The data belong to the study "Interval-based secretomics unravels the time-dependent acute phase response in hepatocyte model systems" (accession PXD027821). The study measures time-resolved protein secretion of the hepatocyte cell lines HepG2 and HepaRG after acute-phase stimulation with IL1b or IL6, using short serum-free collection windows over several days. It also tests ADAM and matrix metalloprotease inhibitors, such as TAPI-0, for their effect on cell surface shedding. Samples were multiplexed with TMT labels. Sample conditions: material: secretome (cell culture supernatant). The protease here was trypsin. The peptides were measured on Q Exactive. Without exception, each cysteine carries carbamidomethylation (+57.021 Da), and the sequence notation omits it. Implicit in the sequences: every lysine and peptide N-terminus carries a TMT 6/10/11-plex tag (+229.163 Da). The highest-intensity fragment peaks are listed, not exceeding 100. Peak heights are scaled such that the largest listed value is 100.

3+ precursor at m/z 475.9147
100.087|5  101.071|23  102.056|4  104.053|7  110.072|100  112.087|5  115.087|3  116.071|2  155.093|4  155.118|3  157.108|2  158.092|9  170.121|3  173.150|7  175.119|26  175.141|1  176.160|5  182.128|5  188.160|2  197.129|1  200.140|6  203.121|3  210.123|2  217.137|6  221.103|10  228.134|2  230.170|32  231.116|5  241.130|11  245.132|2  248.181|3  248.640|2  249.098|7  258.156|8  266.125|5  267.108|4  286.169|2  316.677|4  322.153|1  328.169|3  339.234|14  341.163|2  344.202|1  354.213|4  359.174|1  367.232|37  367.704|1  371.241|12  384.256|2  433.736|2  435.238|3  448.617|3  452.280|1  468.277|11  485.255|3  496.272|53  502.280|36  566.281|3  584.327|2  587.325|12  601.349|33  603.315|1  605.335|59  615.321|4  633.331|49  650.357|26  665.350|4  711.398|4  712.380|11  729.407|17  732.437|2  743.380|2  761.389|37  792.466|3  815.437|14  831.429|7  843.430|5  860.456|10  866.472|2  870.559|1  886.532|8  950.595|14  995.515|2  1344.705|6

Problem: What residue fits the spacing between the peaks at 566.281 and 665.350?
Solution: The spacing comes out at 99.069. That corresponds to valine (V), residue mass 99.068.

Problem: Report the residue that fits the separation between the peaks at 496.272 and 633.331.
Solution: Between the peaks lies a gap of 137.059, matching histidine (H), for which the residue mass is 137.059.

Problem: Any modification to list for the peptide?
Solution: Yes, it carries oxidation on M8.

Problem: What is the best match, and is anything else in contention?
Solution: HEHQVMLM[Oxidation]R [0.98]

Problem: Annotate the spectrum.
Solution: 175.119 [y(1)+], 322.153 [y(2)+], 435.238 [y(3)+], 566.281 [y(4)+], 665.350 [y(5)+], 367.232 [b(1)+], 496.272 [b(2)+], 248.640 [b(2)++], 633.331 [b(3)+], 761.389 [b(4)+], 860.456 [b(5)+], 157.108 [y(1)-H2O+], 158.092 [y(1)-NH3+], 258.156 [y(2)-CH4SO+], 371.241 [y(3)-CH4SO+], 502.280 [y(4)-CH4SO+], 601.349 [y(5)-CH4SO+], 729.407 [y(6)-CH4SO+], 866.472 [y(7)-CH4SO+], 995.515 [y(8)-CH4SO+], 615.321 [b(3)-H2O+], 743.380 [b(4)-H2O+], 843.430 [b(5)-NH3+], 339.234 [a(1)+], 468.277 [a(2)+], 605.335 [a(3)+], 200.140 [int QV-CO], 203.121 [int VM-CO], 217.137 [int ML-CO], 228.134 [int QV], 231.116 [int VM], 245.132 [int ML], 249.098 [int EH-H2O], 266.125 [int HQ], 267.108 [int EH], 344.202 [int VML], 359.174 [int QVM], 101.071 [immonium Q], 102.056 [immonium E], 104.053 [immonium M], 110.072 [immonium H], 112.087 [immonium R-NH3], 230.170 [intact tag]

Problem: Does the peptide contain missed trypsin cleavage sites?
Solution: No, none.

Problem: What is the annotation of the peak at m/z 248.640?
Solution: The ion b(2)++ gives the peak at m/z 248.640; it corresponds to the first 2 residues (HE), charge 2+.

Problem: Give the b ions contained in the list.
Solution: b1, b2, b3, b4 and b5.

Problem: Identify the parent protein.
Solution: Non-POU domain-containing octamer-binding protein (NONO, Q15233), residues 305 to 313.